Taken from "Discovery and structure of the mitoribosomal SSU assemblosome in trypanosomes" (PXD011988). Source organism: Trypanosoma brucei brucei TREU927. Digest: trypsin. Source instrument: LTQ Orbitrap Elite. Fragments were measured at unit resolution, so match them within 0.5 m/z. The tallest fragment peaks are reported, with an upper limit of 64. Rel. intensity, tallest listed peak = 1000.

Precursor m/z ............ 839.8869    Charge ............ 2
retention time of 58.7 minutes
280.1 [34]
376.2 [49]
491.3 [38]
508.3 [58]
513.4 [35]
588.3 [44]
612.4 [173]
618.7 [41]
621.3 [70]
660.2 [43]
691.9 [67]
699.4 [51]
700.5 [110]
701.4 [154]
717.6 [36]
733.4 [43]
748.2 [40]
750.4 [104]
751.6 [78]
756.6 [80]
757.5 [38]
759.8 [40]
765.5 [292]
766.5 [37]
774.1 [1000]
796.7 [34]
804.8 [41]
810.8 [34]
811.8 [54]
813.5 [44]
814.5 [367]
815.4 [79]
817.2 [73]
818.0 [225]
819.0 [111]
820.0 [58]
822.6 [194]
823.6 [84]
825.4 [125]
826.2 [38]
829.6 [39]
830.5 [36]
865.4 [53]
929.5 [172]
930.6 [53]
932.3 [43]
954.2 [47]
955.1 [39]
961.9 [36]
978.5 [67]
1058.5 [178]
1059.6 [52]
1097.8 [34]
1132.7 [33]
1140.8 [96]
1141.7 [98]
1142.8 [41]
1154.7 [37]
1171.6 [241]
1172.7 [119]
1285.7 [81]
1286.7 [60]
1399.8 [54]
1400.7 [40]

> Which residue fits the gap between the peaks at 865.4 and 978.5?
The residue mass of leucine or isoleucine (L/I) is 113.1, which matches the gap of 113.1.

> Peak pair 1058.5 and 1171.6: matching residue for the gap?
The gap comes to 113.1. The residue that fits is leucine or isoleucine (L/I), residue mass 113.1.

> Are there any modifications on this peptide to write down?
Negative.

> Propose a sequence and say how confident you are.
RSNDDLLDELNNFN
Confidence: 99%
Competing matches: -

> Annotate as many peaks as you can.
y2 280.1; y4 508.3; y5 621.3; y6 750.4; y7 865.4; y8 978.5; b5 588.3; b6 701.4; b7 814.5; b8 929.5; b9 1058.5; b10 1171.6; b11 1285.7; b12 1399.8; b12(2+) 700.5; b13(2+) 774.1; y3-H2O 376.2; y4-NH3 491.3; y6-NH3 733.4; b10-NH3 1154.7; b7 iso1 815.4; b8 iso1 930.6; b9 iso1 1059.6; b10 iso1 1172.7; b11 iso1 1286.7; b12 iso1 1400.7